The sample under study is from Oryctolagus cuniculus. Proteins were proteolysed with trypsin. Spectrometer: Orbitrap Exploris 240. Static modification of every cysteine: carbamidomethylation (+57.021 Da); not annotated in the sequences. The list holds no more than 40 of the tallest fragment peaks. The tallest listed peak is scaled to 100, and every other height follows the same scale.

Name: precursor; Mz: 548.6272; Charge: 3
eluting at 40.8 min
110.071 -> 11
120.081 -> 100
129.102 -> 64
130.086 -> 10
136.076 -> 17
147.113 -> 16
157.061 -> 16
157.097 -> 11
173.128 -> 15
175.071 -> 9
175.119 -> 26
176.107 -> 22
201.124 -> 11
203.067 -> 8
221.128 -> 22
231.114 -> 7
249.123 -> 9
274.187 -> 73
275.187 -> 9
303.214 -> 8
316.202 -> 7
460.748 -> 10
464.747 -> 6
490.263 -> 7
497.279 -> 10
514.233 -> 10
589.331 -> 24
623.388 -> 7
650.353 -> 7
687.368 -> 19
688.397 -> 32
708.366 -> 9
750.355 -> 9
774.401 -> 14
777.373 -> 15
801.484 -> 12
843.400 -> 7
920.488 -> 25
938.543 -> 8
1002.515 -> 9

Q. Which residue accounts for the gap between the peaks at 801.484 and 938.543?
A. A residue mass of 137.059, that of histidine (H), matches the observed gap of 137.059.

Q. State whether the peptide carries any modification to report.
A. Negative.

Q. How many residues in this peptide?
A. 14 residues long.

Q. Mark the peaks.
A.
| m/z | ion |
|---|---|
| 175.119 | y1 +R |
| 274.187 | y2 +V |
| 490.263 | y4 +TD |
| 589.331 | y5 +V |
| 688.397 | y6 +V |
| 801.484 | y7 +L |
| 938.543 | y8 +H |
| 249.123 | b2 +FT |
| 843.400 | b7 |
| 231.114 | b2-H2O |
| 221.128 | a2 |
| 173.128 | internal-TV-CO |
| 201.124 | internal-TV |
| 110.071 | immonium H |
| 120.081 | immonium F |

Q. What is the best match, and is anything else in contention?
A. FTVDKDHLVVTDVR
Confidence in the match: very strong, 99%
Lower-ranked matches: none

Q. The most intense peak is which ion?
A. The ion observed at m/z 120.081 is immonium F. It represents the immonium ion of phenylalanine.

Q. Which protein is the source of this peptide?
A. Neuronal cell adhesion molecule (NRCAM, A0A5F9DCZ1), residues 594 to 607.

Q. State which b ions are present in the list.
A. b2 and b7.